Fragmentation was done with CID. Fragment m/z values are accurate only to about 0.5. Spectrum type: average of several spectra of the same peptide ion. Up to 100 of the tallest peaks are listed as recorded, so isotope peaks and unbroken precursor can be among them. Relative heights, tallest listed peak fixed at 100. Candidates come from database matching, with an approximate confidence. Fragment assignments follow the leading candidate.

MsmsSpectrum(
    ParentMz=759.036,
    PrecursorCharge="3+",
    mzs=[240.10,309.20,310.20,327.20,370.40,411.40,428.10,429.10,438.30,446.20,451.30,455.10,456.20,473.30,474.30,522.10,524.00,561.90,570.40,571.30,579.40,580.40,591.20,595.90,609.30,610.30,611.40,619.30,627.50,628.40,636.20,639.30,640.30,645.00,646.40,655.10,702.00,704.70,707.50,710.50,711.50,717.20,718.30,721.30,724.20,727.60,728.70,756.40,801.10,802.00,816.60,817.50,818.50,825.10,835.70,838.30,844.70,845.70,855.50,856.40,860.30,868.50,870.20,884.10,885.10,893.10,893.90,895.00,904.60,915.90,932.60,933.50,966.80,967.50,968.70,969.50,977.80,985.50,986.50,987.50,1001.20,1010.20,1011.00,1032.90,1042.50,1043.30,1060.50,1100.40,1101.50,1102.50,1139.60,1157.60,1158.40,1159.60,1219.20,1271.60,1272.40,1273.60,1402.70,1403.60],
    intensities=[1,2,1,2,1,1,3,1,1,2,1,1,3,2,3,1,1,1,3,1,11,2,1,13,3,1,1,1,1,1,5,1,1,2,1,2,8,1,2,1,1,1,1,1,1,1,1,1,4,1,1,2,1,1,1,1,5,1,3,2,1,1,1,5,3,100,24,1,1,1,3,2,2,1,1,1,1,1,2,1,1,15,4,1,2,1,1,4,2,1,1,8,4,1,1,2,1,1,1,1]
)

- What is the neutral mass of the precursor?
  A neutral mass of 2274.086 Da follows from (m/z − 1.00728) × 3.

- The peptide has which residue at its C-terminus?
  R = arginine.

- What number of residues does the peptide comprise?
  It contains 20 residues.

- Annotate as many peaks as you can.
  474.30 = b4-NH3+, 579.40 = y10++, 595.90 = y16+++, 609.30 = y5+, 610.30 = y5+ isotope, 636.20 = y11++, 702.00 = y12++, 801.10 = y14++, 844.70 = y15++, 855.50 = b8-H2O+, 884.10 = y16-H2O++, 893.10 = y16++, 932.60 = y8+, 966.80 = y17++, 986.50 = b9-H2O+, 987.50 = b9-H2O+ isotope, 1010.20 = y18++, 1157.60 = y10+, 1158.40 = y10+ isotope

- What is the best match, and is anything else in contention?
  QQSFPSVVMNPQDAHSAYIR
Certainty: 0.99
Not ruled out: nothing close

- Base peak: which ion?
  m/z 893.10 corresponds to y16++, i.e. the last 16 residues (PSVVMNPQDAHSAYIR), charge 2+.

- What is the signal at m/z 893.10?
  What appears at m/z 893.10 is y16++, namely the last 16 residues (PSVVMNPQDAHSAYIR), charge 2+.